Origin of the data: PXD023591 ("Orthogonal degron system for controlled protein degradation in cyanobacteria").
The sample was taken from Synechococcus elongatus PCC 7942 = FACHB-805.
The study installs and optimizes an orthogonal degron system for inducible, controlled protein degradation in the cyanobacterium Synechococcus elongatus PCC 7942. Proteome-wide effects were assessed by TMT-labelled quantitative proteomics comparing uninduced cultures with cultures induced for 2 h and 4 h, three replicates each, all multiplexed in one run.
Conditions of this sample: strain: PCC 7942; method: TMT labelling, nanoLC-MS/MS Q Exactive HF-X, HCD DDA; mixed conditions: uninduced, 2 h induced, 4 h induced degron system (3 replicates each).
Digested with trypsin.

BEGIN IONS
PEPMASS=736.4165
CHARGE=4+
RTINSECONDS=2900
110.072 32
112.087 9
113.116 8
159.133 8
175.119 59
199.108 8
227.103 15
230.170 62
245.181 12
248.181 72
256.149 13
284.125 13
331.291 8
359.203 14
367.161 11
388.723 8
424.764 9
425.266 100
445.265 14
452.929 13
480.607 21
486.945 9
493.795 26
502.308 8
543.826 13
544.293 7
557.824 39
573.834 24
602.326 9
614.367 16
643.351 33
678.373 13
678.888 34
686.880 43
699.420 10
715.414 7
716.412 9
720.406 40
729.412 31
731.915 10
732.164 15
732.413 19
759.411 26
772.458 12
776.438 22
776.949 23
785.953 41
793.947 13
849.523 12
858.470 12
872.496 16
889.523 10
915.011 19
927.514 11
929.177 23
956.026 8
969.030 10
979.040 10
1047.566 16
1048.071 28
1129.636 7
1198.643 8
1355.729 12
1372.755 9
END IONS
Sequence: (tmt)-FK(tmt)DHQLETLPEGTVIGTSSLRR
How sure: 0.99
PTMs: a TMT 6/10/11-plex tag on the N-terminus and a TMT 6/10/11-plex tag on K2; Chemical formula: C124[13C]8H218N34[15N]2O39; Mass error: -0.7 ppm; Share of listed intensity explained: 74%; Bond coverage: 12 of 21
Explained peaks:
  110.07 imm. H
  112.09 imm. R-17
  175.12 y(1)
  199.11 internal-PE-28
  227.10 internal-PE
  230.17 cleaved tag
  284.13 internal-PEG
  388.72 y(7)(2+)
  425.27 b(3)(2+)
  445.27 y(8)(2+)
  452.93 b(7)(3+)
  493.80 b(4)(2+)
  557.82 b(5)(2+)
  573.83 y(11)(2+)
  614.37 b(6)(2+)
  678.37 y(13)-17(2+)
  678.89 b(7)(2+)
  686.88 y(13)(2+)
  720.41 b(8)-18(2+)
  729.41 b(8)(2+)
  731.92 prec-18(4+)
  732.16 prec-17(4+)
  732.41 prec-17(4+) 13C
  759.41 y(7)-17
  776.44 y(7)
  776.95 b(9)-18(2+)
  785.95 b(9)(2+)
  793.95 y(15)(2+)
  849.52 b(3)
  858.47 y(16)(2+)
  872.50 y(8)-17
  889.52 y(8)
  915.01 y(17)(2+)
  927.51 b(12)(2+)
  969.03 b(13)-18(2+)
  979.04 y(18)(2+)
  1047.57 y(19)(2+)
  1048.07 y(19)(2+) 13C
  1129.64 y(11)-17
  1355.73 y(13)-17
  1372.76 y(13)